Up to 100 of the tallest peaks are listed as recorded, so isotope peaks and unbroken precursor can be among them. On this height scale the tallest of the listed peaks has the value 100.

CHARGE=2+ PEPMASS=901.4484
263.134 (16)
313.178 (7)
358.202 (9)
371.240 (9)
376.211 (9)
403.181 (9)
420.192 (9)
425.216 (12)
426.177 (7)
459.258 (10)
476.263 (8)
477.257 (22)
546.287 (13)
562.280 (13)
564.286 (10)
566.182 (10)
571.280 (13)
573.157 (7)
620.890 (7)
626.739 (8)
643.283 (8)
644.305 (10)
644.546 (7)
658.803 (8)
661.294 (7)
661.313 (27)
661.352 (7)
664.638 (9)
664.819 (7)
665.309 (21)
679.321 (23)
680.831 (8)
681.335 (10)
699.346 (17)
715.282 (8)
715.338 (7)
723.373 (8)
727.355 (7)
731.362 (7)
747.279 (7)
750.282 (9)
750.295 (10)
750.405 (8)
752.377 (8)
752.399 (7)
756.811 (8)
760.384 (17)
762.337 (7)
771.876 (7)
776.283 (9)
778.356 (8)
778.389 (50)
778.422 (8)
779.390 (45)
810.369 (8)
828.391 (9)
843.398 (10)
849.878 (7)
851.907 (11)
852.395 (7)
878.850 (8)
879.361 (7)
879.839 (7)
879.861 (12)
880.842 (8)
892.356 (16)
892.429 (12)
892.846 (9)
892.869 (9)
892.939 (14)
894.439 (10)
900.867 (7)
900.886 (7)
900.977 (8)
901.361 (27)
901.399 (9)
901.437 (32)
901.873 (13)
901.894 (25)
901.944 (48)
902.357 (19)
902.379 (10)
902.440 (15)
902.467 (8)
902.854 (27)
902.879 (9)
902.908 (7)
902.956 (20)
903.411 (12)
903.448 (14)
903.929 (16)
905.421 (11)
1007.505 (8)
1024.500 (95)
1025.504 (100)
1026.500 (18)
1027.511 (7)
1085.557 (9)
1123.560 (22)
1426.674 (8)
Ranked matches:
  VYLTSDVPVEGAFNYK, near certain
Mods: none | Elemental formula: C84H124N18O26 | Calculated monoisotopic mass: 1800.8934 Da | Precursor error: -6.2 ppm | Bonds covered: 10 of 15 | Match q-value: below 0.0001
Fragment assignments: y9 13C (1025.504), y9 (1024.500), b7 (778.389), precursor++ 13C (901.944), b7 13C (779.390), precursor++ (901.437), b6-H2O (661.313), b6 (679.321), b4 (477.257), y10 (1123.560), y9 13C2 (1026.500), b7-H2O (760.384), y6 (699.346), b2 (263.134), precursor++ 13C2 (902.440), b5-H2O (546.287), y4 (571.280), y10++ (562.280), precursor-H2O++ (892.429), y15++ (851.907), y15-NH3++ (843.398), b5 (564.286), b4-H2O (459.258), b3-H2O (358.202), b3 (376.211), y7 (828.391), b10-H2O (1085.557), y13 (1426.674), y7-H2O (810.369), y9 13C3 (1027.511)

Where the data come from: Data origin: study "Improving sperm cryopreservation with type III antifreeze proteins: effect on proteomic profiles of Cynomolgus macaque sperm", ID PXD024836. Experimental condition: organism: Macaca fascicularis; material: sperm. Proteins were proteolysed with trypsin. Data were collected on timsTOF Pro.